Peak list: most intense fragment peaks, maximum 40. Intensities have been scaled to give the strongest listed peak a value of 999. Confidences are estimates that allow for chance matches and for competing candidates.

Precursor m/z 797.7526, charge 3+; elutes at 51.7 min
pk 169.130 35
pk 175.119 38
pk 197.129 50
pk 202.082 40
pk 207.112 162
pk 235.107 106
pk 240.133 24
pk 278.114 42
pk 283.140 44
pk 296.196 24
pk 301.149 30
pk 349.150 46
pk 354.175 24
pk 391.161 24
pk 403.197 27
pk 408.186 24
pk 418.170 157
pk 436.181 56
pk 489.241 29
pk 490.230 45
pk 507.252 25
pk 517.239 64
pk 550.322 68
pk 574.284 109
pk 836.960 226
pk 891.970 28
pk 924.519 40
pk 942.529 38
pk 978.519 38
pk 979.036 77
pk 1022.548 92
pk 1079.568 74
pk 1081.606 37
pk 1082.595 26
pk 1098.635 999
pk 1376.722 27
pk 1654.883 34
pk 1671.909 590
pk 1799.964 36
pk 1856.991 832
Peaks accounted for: 175.119 = y1, 197.129 = int PV, 202.082 = int NS, 207.112 = a2, 235.107 = b2, 278.114 = int YN, 283.140 = int GQP, 296.196 = int PVV, 301.149 = int NSV, 349.150 = b3, 408.186 = a4, 418.170 = b4-H2O, 436.181 = b4, 517.239 = b5-H2O, 574.284 = int PVVYD, 891.970 = y17-NH3^2, 1081.606 = y11-NH3, 1098.635 = y11, 1376.722 = y13, 1654.883 = y16-NH3, 1671.909 = y16, 1799.964 = y17, 1856.991 = y18
Proposed sequence: AYNSVGQPVVYDPVGAGATTLRR [fairly high, 90%]
Mods: none
Error: +0.7 ppm
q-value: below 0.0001
Protein match: Thiamine phosphate synthase/TenI domain-containing protein (SMACR_02265, A0A8S8ZJF8)
Residues: 324-346
Precursor neutral mass: 2390.236 Da
Residues the ladder does not order: A1-Y2, P8-V10, Y11-D12, P13-R22

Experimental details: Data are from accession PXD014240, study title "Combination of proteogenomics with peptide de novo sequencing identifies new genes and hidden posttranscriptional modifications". The sample comes from Sordaria macrospora. The sample: strain: R19027 (wild type); genotype: wild type; genome: PRJNA391581; material: mycelium; time: 7 days; medium: BMM liquid medium; method: trypsin digestion, pH 8. Proteolytic enzyme: trypsin.